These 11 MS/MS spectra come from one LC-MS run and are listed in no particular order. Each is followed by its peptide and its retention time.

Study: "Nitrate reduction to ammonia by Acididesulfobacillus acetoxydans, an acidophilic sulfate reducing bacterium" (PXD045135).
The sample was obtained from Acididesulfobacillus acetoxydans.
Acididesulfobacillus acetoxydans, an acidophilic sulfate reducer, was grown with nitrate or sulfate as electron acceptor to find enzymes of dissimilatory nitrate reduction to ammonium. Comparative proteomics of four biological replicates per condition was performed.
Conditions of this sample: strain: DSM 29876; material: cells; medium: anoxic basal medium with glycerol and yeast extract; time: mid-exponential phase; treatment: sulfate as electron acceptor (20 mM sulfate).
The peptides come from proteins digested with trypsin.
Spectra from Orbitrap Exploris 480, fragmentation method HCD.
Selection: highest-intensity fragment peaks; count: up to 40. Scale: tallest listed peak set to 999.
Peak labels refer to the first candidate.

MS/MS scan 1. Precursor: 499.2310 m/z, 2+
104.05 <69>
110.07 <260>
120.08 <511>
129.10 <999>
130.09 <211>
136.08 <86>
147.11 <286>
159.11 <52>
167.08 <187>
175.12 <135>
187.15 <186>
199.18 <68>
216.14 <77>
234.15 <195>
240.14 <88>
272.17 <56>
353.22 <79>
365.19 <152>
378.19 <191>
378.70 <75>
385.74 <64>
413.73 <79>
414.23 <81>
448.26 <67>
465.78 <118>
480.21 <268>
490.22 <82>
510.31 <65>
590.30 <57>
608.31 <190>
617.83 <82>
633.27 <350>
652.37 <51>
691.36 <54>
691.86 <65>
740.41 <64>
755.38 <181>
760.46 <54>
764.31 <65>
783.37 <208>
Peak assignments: 147.11 [y1 +K]; 234.15 [y2 +S]; 365.19 [y3 +M]; 480.21 [y4 +D]; 608.31 [y5 +K]; 755.38 [y6 +F]; 378.19 [y6^2]; 633.27 [b5]; 764.31 [b6 +M]; 129.10 [y1-H2O]; 130.09 [y1-NH3]; 216.14 [y2-H2O]; 590.30 [y5-H2O]; 490.22 [p-H2O^2]; 104.05 [immonium M]; 120.08 [immonium F]
Top candidate: [Gln->pyro-Glu]-QMFKDMSK [confident, 99%]
RT: 19.9 min

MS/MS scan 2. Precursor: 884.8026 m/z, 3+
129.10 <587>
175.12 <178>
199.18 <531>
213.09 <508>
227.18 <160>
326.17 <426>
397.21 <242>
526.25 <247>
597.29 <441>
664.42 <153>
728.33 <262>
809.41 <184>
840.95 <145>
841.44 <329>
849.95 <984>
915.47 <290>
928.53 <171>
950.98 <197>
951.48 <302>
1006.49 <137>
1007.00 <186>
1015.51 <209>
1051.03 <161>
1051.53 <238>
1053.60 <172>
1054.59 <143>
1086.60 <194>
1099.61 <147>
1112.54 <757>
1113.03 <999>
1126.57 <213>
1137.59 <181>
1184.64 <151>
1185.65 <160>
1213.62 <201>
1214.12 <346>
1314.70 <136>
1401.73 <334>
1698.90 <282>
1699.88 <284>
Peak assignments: 175.12 [y1 +R]; 664.42 [y5]; 928.53 [y7 +TY]; 1086.60 [y9 +GT]; 1314.70 [y11 +NN]; 1401.73 [y12 +S]; 1698.90 [y15 +PTV]; 849.95 [y15^2]; 915.47 [y16^2 +M]; 1015.51 [y18^2 +EA]; 1051.03 [y19^2 +A]; 1213.62 [y22^2 +PDL]; 809.41 [y22^3]; 227.18 [b2 +II]; 840.95 [y15-H2O^2]; 841.44 [y15-NH3^2]; 1007.00 [y18-NH3^2]; 199.18 [a2]; 213.09 [internal-PD]; 326.17 [internal-IPD]; 397.21 [internal-PDLA]; 526.25 [internal-PDLAE]; 597.29 [internal-PDLAEA]; 1051.53 [y19^2 M+1]; 1214.12 [y22^2 M+1]
Top candidate: IIPDLAEAMPTVSNNGTTYTFKLR [confident, 99%]
RT: 37.1 min

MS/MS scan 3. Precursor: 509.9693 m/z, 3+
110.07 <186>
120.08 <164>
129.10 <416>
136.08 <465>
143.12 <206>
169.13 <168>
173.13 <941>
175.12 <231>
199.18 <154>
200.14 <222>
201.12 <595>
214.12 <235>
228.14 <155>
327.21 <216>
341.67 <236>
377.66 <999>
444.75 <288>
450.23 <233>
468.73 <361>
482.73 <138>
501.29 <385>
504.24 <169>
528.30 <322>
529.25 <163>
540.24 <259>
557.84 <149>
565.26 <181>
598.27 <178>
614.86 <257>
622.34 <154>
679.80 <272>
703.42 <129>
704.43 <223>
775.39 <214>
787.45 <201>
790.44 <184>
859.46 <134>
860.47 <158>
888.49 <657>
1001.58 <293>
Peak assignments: 175.12 [y1 +R]; 787.45 [y6]; 888.49 [y7 +T]; 444.75 [y7^2]; 1001.58 [y8 +I]; 501.29 [y8^2]; 557.84 [y9^2 +L]; 614.86 [y10^2 +N]; 201.12 [b2 +SL]; 200.14 [y3-NH3^2]; 173.13 [a2]; 327.21 [internal-LVN]
Top candidate: SLVNLITENQIKR [confident, 99%]
RT: 26.5 min

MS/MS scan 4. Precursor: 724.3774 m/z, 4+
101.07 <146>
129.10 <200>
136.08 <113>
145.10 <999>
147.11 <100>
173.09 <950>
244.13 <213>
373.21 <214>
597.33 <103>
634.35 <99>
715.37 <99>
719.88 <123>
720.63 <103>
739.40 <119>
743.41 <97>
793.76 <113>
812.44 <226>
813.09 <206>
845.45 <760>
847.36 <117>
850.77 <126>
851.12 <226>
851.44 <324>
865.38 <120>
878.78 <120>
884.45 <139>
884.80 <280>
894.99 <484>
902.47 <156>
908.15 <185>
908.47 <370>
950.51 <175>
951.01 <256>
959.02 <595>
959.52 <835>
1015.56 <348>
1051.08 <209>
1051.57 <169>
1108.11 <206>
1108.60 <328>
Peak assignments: 147.11 [y1 +K]; 373.21 [y3 +PE]; 743.41 [y13^2]; 845.45 [y15^2 +GF]; 894.99 [y16^2 +V]; 959.02 [y17^2 +Q]; 1015.56 [y18^2 +I]; 1051.08 [y19^2 +A]; 1108.11 [y20^2 +N]; 812.44 [y22^3 +GY]; 850.77 [y23^3 +D]; 884.45 [y24^3 +T]; 908.15 [y25^3 +A]; 173.09 [b2 +TA]; 244.13 [b3 +A]; 865.38 [b9]; 129.10 [y1-H2O]; 597.33 [y5-H2O]; 950.51 [y17-NH3^2]; 847.36 [b9-H2O]; 145.10 [a2]; 719.88 [p-H2O^4]; 101.07 [immonium Q]; 136.08 [immonium Y]; 884.80 [y24^3 M+1]; 951.01 [y17-NH3^2 M+1]; 959.52 [y17^2 M+1]
Top candidate: TAATDGYNAIQVGFGEKRESLANKPEK [confident, 99%]
RT: 21.1 min

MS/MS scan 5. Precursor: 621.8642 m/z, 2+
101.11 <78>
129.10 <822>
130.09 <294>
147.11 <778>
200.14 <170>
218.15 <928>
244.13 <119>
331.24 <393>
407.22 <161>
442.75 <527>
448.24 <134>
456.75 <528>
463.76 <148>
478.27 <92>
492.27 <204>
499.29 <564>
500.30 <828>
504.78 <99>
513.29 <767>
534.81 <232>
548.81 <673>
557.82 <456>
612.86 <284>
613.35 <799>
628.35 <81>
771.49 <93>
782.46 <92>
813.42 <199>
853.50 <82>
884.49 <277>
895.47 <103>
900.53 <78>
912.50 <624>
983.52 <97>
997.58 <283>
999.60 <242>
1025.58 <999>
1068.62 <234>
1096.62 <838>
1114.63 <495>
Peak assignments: 147.11 [y1 +K]; 218.15 [y2 +A]; 331.24 [y3 +L]; 771.49 [y7]; 900.53 [y8 +E]; 999.60 [y9 +V]; 500.30 [y9^2]; 1114.63 [y10 +D]; 557.82 [y10^2]; 244.13 [b2 +KD]; 628.35 [b5 +VER]; 813.42 [b7 +GQ]; 407.22 [b7^2]; 912.50 [b8 +V]; 456.75 [b8^2]; 1025.58 [b9 +L]; 513.29 [b9^2]; 1096.62 [b10 +A]; 548.81 [b10^2]; 129.10 [y1-H2O]; 130.09 [y1-NH3]; 200.14 [y2-H2O]; 895.47 [b8-NH3]; 448.24 [b8-NH3^2]; 504.78 [b9-NH3^2]; 101.11 [a1]; 884.49 [a8]; 997.58 [a9]; 1068.62 [a10]; 612.86 [p-H2O^2]; 613.35 [p-NH3^2]
Top candidate: KDVERGQVLAK [confident, 99%]
RT: 5.4 min

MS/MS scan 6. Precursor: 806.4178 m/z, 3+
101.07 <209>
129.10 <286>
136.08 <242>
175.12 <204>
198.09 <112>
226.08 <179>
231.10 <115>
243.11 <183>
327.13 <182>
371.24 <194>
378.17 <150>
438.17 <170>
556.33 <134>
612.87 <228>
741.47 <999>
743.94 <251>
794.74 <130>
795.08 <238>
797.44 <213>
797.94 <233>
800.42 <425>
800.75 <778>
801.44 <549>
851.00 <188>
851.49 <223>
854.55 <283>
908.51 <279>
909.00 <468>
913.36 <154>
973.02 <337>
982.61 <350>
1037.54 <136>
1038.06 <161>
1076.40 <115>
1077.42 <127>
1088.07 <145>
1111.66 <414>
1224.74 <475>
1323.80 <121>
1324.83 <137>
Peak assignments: 175.12 [y1 +R]; 741.47 [y6]; 371.24 [y6^2]; 854.55 [y7 +L]; 982.61 [y8 +Q]; 1111.66 [y9 +E]; 556.33 [y9^2]; 1224.74 [y10 +L]; 612.87 [y10^2]; 1323.80 [y11 +V]; 743.94 [y12^2 +Y]; 801.44 [y13^2 +D]; 851.00 [y14^2 +V]; 908.51 [y15^2 +D]; 973.02 [y16^2 +E]; 1037.54 [y17^2 +E]; 1088.07 [y18^2 +T]; 243.11 [b2 +QN]; 226.08 [b2-NH3]; 327.13 [b3-NH3]; 913.36 [b8-H2O]; 1077.42 [b9-NH3]; 101.07 [a1]; 800.42 [p-H2O^3]; 800.75 [p-NH3^3]; 231.10 [internal-TE]; 378.17 [internal-VDY]; 136.08 [immonium Y]; 851.49 [y14^2 M+1]
Top candidate: QNTEEDVDYVLEQLPKIVER [confident, 99%]
RT: 44.4 min

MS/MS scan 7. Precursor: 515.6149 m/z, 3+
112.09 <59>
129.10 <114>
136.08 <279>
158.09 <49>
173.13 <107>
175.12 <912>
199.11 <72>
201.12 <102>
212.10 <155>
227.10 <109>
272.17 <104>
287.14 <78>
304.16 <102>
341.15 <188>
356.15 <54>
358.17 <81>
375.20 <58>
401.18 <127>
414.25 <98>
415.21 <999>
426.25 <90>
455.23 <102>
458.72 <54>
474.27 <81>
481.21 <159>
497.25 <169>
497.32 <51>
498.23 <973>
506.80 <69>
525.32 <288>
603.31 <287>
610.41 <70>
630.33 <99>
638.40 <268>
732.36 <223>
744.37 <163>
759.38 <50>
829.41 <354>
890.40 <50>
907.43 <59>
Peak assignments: 175.12 [y1 +R]; 272.17 [y2 +P]; 414.25 [y4 +AA]; 630.33 [y6 +DT]; 744.37 [y7 +N]; 907.43 [y8 +Y]; 426.25 [b4]; 525.32 [b5 +V]; 638.40 [b6 +L]; 158.09 [y1-NH3]; 890.40 [y8-NH3]; 497.32 [a5]; 610.41 [a6]; 112.09 [immonium R-NH3]; 136.08 [immonium Y]
Top candidate: RTPAVLYNDTAAPR [confident, 99%]
Another precursor seems to contribute: LSPEEVAER/2 at m/z 515.27, with 201.12 [b2]; 304.16 [y2]; 375.20 [y3]; 474.27 [y4]; 603.31 [y5]; 732.36 [y6]; 829.41 [y7]
RT: 13.4 min

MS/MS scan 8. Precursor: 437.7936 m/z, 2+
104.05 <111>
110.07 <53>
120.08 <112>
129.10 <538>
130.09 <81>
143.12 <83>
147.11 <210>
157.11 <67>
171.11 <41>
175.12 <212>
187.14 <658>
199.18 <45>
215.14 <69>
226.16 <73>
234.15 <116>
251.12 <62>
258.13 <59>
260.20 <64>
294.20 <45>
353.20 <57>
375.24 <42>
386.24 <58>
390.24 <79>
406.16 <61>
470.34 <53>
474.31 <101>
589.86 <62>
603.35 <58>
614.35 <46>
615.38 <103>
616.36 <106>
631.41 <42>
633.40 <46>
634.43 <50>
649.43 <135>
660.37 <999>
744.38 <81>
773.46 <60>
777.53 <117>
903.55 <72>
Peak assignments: 147.11 [y1 +K]; 260.20 [y2 +L]; 649.43 [y5 +YLL]; 777.53 [y6 +K]; 226.16 [b2 +PK]; 615.38 [b5 +YLL]; 129.10 [y1-H2O]; 130.09 [y1-NH3]
Top candidate: PKYLLLK [fairly confident, 90%]
Another precursor seems to contribute: TLGEVLSR/2 at m/z 437.76, with 175.12 [y1]; 215.14 [b2]; 375.24 [y3]; 474.31 [y4]; 603.35 [y5]; 660.37 [y6]
RT: 16.7 min

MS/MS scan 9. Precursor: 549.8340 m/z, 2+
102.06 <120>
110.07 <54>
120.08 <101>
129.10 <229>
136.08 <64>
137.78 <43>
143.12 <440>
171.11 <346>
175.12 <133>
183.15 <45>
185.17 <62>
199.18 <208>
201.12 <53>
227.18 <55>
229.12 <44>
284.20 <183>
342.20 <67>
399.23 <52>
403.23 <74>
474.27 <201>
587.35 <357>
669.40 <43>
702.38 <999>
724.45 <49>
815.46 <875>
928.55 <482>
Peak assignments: 175.12 [y1 +R]; 403.23 [y3 +VE]; 474.27 [y4 +A]; 587.35 [y5 +L]; 702.38 [y6 +D]; 815.46 [y7 +L]; 928.55 [y8 +I]; 171.11 [b2 +AV]; 284.20 [b3 +I]; 399.23 [y7-H2O^2]; 143.12 [a2]; 199.18 [internal-IL-CO]; 201.12 [internal-LD-CO]; 227.18 [internal-IL]; 229.12 [internal-LD]; 342.20 [internal-ILD]; 102.06 [immonium E]
Top candidate: AVILDLAVER [confident, 99%]
RT: 29.9 min

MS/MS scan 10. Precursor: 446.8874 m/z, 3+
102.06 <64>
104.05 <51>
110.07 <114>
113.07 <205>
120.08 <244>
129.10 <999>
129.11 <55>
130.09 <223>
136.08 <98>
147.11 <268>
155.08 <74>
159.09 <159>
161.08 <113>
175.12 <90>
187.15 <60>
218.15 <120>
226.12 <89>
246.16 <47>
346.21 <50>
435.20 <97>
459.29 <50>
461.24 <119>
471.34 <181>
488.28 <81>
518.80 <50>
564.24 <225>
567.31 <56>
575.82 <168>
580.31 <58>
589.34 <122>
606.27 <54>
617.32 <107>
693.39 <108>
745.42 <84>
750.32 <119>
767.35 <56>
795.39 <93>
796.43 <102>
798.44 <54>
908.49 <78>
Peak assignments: 147.11 [y1 +K]; 218.15 [y2 +A]; 346.21 [y4 +AG]; 461.24 [y5 +D]; 589.34 [y6 +K]; 435.20 [b3 +RYD]; 564.24 [b4 +E]; 750.32 [b5 +W]; 129.10 [y1-H2O]; 130.09 [y1-NH3]; 129.11 [a1]; 102.06 [immonium E]; 136.08 [immonium Y]; 159.09 [immonium W]
Top candidate: RYDEWKDAGAK [confident, 99%]
RT: 10.1 min

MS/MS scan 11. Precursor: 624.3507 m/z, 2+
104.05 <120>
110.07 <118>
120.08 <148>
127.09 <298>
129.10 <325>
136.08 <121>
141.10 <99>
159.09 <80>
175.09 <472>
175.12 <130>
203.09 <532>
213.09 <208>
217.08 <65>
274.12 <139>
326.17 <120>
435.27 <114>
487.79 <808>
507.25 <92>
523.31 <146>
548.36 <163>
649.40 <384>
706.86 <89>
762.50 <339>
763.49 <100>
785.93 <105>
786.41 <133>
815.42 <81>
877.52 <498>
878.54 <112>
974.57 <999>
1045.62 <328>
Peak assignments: 175.12 [y1 +R]; 435.27 [y3 +FI]; 548.36 [y4 +L]; 649.40 [y5 +T]; 762.50 [y6 +L]; 877.52 [y7 +D]; 974.57 [y8 +P]; 487.79 [y8^2]; 1045.62 [y9 +A]; 523.31 [y9^2]; 203.09 [b2 +AM]; 274.12 [b3 +A]; 175.09 [a2]; 213.09 [internal-PD]; 326.17 [internal-PDL]; 104.05 [immonium M]; 120.08 [immonium F]
Top candidate: AMAPDLTLFIR [confident, 99%]
RT: 37.5 min